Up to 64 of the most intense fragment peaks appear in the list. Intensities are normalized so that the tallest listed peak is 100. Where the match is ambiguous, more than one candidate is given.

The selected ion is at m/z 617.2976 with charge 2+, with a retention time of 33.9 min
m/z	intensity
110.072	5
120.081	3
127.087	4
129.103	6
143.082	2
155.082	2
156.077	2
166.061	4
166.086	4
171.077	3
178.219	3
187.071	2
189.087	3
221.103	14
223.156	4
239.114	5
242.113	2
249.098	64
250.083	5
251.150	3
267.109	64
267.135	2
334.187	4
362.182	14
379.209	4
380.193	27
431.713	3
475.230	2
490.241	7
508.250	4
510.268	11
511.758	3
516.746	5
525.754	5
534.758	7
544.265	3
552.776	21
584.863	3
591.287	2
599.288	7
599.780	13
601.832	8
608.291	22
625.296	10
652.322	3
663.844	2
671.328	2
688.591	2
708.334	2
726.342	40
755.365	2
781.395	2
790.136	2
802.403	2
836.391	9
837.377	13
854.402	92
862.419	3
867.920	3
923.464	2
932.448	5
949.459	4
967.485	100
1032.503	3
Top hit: EHIQTDRSTF
Assignment confidence: 99%
Mods: none
Monoisotopic mass: 1232.5786 Da
Cleavages seen: 8 of 9
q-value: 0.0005
Protein match: ATP-binding cassette sub-family A member 9 (ABCA9, Q8IUA7)
Residues: 1002-1011
Order taken from the database: R7-S8
Identified fragments:
* 110.07 = Imm-H
* 120.08 = Imm-F
* 166.09 = y1
* 171.08 = ST-H2O internal
* 189.09 = ST internal
* 223.16 = HI-CO internal
* 239.11 = a2
* 249.10 = b2-H2O
* 251.15 = HI internal
* 267.11 = b2
* 267.14 = y2
* 362.18 = b3-H2O
* 379.21 = HIQ internal
* 380.19 = b3
* 431.71 = b7-H2O^2+
* 475.23 = b8-H2O^2+
* 490.24 = b4-H2O
* 508.25 = b4
* 510.27 = y4
* 525.75 = b9-H2O^2+
* 534.76 = b9^2+
* 544.27 = y9-NH3^2+
* 552.78 = y9^2+
* 591.29 = b5-H2O
* 608.29 = precursor-H2O^2+
* 625.30 = y5
* 708.33 = y6-H2O
* 726.34 = y6
* 836.39 = y7-H2O
* 837.38 = y7-NH3
* 854.40 = y7
* 862.42 = b7-H2O
* 949.46 = b8-H2O
* 967.49 = y8

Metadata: Sample: Homo sapiens. The sample: extract: HLA-I bound peptides (immunoprecipitation). The peptides went into the measurement without being digested by a protease. The spectra come from Orbitrap Fusion Lumos, and fragmentation was by HCD.